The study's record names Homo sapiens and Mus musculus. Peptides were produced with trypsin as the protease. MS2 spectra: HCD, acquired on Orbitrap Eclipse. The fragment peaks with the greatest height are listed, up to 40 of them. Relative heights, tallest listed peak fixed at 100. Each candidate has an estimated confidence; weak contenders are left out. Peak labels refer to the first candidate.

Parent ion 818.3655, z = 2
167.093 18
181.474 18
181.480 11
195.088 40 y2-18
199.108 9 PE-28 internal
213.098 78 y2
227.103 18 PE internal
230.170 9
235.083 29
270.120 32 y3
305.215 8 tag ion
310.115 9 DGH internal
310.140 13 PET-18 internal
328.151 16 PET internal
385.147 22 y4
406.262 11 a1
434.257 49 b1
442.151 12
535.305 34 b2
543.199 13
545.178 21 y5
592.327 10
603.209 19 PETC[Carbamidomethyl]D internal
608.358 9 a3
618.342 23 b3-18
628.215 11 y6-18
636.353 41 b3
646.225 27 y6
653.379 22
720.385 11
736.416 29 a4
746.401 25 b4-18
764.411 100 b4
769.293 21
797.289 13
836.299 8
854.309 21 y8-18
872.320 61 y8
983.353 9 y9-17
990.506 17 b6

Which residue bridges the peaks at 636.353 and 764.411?
That is a gap of 128.058, so it matches glutamine (Q) (residue mass 128.059).

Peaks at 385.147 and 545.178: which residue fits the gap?
A gap of 160.031 fits cysteine (C) with carbamidomethylation, residue mass 160.031.

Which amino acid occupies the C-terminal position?
G, that is, glycine.

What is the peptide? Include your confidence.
{"[TMTpro]-ETTQPETC[Carbamidomethyl]DGHG": "confident, 99%"}

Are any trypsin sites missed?
None were missed.

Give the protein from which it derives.
Ankyrin-2 (Ank2, Q8C8R3, Mus musculus), residues 2725 to 2736.

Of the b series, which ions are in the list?
b1, b2, b3, b4 and b6.